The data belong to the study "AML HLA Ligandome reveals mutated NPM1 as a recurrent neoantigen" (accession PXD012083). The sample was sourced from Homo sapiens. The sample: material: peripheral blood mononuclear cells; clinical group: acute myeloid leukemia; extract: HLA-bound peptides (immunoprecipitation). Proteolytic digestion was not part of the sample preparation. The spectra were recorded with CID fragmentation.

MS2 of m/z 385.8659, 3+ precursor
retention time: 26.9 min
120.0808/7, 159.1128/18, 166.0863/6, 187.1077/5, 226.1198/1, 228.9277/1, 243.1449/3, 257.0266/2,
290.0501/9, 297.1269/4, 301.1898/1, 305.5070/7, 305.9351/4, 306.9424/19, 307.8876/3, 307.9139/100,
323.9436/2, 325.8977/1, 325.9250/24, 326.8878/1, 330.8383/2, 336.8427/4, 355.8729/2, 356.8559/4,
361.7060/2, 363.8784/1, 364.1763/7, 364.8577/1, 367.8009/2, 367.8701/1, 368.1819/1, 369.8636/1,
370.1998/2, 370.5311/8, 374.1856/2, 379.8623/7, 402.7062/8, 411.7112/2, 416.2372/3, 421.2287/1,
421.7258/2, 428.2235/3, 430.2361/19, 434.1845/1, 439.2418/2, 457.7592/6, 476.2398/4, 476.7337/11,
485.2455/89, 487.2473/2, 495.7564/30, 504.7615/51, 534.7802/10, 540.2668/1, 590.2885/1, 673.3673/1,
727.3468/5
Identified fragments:
166.0863 → y1+ +F
297.1269 → y2+ +M
434.1845 → y3+ +H
590.2885 → y4+ +R
727.3468 → y5+ +H
364.1763 → y5++
428.2235 → y6++ +K
485.2455 → y7++ +N
534.7802 → y8++ +V
356.8559 → y8+++
187.1077 → b2+ +SV
361.7060 → b6++
430.2361 → b7++ +H
495.7564 → b8++ +M
476.7337 → y7-NH3++
421.2287 → b7-H2O++
421.7258 → b7-NH3++
487.2473 → b8-NH3++
159.1128 → a2+
379.8623 → precursor-H2O+++
243.1449 → int NK
120.0808 → Imm-F
Likeliest peptide: SVNKHRHMF - 0.99
Molecular formula: C50H78N18O12S
Theoretical neutral mass: 1154.5767 Da
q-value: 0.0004
Protein: Phospholipase ABHD3 (ABHD3, Q8WU67)
Stretches of unproven order: none